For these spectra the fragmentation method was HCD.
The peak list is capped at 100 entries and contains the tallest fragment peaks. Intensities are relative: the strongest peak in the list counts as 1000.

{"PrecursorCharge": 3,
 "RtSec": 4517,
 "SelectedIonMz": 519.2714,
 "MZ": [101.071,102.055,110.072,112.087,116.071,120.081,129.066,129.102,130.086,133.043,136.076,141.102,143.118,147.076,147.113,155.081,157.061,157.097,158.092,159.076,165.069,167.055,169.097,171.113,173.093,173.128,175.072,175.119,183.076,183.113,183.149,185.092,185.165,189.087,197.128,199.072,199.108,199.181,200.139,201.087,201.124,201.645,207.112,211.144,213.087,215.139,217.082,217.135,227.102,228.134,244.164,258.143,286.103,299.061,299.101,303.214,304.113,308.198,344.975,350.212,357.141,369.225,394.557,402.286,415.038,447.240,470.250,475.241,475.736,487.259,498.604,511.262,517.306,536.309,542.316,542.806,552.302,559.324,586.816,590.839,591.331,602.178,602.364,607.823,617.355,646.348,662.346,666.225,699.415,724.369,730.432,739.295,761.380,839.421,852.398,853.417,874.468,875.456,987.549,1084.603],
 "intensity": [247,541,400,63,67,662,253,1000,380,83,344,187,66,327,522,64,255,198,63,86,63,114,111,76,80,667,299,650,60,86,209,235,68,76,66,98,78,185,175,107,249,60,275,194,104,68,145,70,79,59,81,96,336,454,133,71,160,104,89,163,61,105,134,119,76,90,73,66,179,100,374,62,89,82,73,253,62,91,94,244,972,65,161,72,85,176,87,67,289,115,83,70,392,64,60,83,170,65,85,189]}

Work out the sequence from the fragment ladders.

The precursor m/z of 519.2714 at charge 3+ translates to a neutral mass of 1554.792 Da.

Here is the y series, read from the C-terminus and starting from water plus a proton (19.018):
y1 175.119: +156.101 = R
y2 303.214: +128.095 = K
y3 402.286: +99.072 = V
y4 517.306: +115.020 = D
y5 646.348: +129.042 = E
y6 761.380: +115.032 = possibly D
y7 874.468: +113.088 = L/I
y8 987.549: +113.081 = L/I
y9 1084.603: +97.054 = P
Subtract the last y ion from the whole peptide (MH+): 471.20 = a gap (residues unknown)

With a proton (1.007) as the starting point, the b ladder from the N-terminus reads:
b2 175.072: +174.065 = possibly S + S
b3 304.113: +129.041 = E

Given the precursor mass, the b ion at 304.113 and the y ion at 1084.603 break bonds that are 168.09 apart: a gap that may be A + P (this step gives no order)

Reading, N- to C-terminus: [174.065]E[168.09]PLL[115.032]EDVKR (unresolved stretches are given as masses). Mass does not tell L from I, so L stands for either.

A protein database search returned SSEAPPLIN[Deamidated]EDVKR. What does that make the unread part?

SS accounts for the 174.065 gap (calc. 174.064).
AP accounts for the 168.09 gap (calc. 168.090).
N[Deamidated] accounts for the 115.032 gap (calc. 115.027).
The peptide's calculated mass is 1554.789 Da.

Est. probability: 99%
Ion assignments:
175.12,y1
303.21,y2
402.29,y3
201.65,y3 2+
517.31,y4
646.35,y5
761.38,y6
874.47,y7
987.55,y8
1084.60,y9
542.81,y9 2+
591.33,y10 2+
175.07,b2
304.11,b3
158.09,y1-NH3
157.06,b2-H2O
286.10,b3-H2O
357.14,b4-H2O
147.08,a2
308.20,internal PPL
536.31,internal PPLIN[Deamidated]
102.06,immonium E
112.09,immonium R-NH3